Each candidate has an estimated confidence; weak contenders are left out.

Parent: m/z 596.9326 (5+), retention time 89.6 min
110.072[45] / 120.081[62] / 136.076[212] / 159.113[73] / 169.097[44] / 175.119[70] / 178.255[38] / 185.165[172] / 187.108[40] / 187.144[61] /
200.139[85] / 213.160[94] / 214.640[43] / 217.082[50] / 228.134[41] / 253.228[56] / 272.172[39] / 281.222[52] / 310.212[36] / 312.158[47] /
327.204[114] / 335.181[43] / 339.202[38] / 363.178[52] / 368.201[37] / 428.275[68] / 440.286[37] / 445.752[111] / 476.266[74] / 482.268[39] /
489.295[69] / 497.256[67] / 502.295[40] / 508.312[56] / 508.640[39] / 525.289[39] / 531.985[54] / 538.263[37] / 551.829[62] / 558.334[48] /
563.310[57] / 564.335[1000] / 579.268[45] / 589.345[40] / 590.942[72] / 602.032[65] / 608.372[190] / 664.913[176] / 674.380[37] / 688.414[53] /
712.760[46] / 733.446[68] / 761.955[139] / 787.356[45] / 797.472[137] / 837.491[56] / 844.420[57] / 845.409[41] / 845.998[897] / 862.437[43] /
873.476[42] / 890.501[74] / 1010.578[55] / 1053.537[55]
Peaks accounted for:
175.119  y1
272.172  y2
428.275  y3
214.640  y3 2+
890.501  y7
445.752  y7 2+
502.295  y8 2+
551.829  y9 2+
608.372  y10 2+
664.913  y11 2+
733.446  y12 2+
489.295  y12 3+
761.955  y13 2+
797.472  y14 2+
531.985  y14 3+
845.998  y15 2+
564.335  y15 3+
602.032  y16 3+
1010.578  y18 2+
213.160  b2
327.204  b3
440.286  b4
862.437  b8
525.289  y4-H2O
873.476  y7-NH3
837.491  y15-NH3 2+
844.420  b8-H2O
845.409  b8-NH3
185.165  a2
159.113  SV-CO internal
169.097  PA internal
187.108  SV internal
200.139  NL-CO internal
217.082  DT internal
228.134  NL internal
310.212  VIP internal
339.202  IPAG internal
363.178  PAGH internal
476.266  PAGHL internal
589.345  PAGHLL internal
110.072  immonium H
136.076  immonium Y
ID: LVNLDGYSVDTIPAGHLLVIPHLDRPR
Certainty: high, 99%
Modifications: none
Monoisotopic mass: 2979.6294 Da
Precursor mass error: -0.9 ppm
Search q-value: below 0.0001
From protein: D-3-phosphoglycerate dehydrogenase (Moth_0020, Q2RMH9)
Order not fixed by the main ion series: L1-V2, D5-S8, D10-T11, P21-D24

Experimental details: Sample origin: Moorella thermoacetica ATCC 39073. Experimental condition: strain: ATCC 39073. Digestion was done with trypsin. The instrument was Orbitrap Fusion Lumos, and the fragmentation method was HCD.